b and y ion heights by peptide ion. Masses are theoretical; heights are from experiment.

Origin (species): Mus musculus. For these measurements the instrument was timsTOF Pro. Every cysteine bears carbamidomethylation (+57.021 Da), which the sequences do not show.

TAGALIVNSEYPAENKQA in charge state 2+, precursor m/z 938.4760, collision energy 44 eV
> 301.151	415 b4
> 346.208	838 y3
> 414.235	999 b5
> 460.251	356 y4
> 527.319	584 b6
> 589.294	390 y5
> 626.387	313 b7
> 660.331	237 y6
> 740.430	449 b8
> 757.384	567 y7
> 827.462	330 b9
> 920.447	330 y8
> 956.505	169 b10
> 1049.490	279 y9

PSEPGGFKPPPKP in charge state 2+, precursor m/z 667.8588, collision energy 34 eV
> 314.135	534 b3
> 341.218	413 y3
> 438.271	990 y4
> 535.324	482 y5
> 672.299	672 b7
> 800.394	500 b8
> 810.487	353 y7
> 867.509	465 y8
> 897.446	577 b9
> 924.530	999 y9
> 994.499	95 b10
> 1021.583	508 y10

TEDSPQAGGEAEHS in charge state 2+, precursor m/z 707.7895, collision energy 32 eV
> 346.124	614 b3
> 433.157	799 b4
> 443.188	892 y4
> 530.209	585 b5
> 572.231	64 y5
> 629.253	235 y6
> 658.268	492 b6
> 686.274	949 y7
> 729.305	457 b7
> 757.311	535 y8
> 786.326	307 b8
> 843.348	535 b9
> 885.370	157 y9
> 972.391	214 b10
> 982.422	999 y10
> 1069.454	378 y11

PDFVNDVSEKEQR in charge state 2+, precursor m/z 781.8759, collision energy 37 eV
> 303.178	695 y2
> 360.155	512 b3
> 560.315	731 y4
> 689.358	560 y5
> 776.390	999 y6
> 875.458	707 y7
> 990.485	110 y8
> 1003.437	536 b9
> 1104.528	573 y9

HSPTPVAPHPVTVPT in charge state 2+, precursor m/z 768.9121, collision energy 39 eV
> 316.187	162 y3
> 322.151	320 b3
> 417.234	245 y4
> 423.199	495 b4
> 613.356	215 y6
> 619.320	416 b6
> 690.357	999 b7
> 750.414	61 y7
> 787.410	245 b8
> 847.467	495 y8
> 918.504	197 y9
> 924.469	609 b9
> 1017.573	79 y10
> 1021.521	105 b10

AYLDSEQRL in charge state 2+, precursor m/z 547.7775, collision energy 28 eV
> 348.192	503 b3
> 416.262	496 y3
> 463.219	263 b4
> 545.304	248 y4
> 632.336	349 y5
> 747.363	921 y6
> 860.447	999 y7
> 1023.511	627 y8

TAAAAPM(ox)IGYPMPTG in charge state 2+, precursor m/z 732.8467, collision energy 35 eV
> 315.166	999 b4
> 386.203	959 b5
> 405.180	466 y4
> 502.233	586 y5
> 630.292	639 b7
> 722.318	480 y7
> 743.376	253 b8
> 800.397	786 b9
> 835.402	480 y8
> 963.460	480 b10
> 1060.513	586 b11
> 1079.490	360 y10

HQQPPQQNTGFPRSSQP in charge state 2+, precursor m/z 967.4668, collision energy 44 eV
> 394.183	999 b3
> 574.294	666 y5
> 671.347	678 y6
> 844.406	402 b7
> 875.437	562 y8
> 958.449	425 b8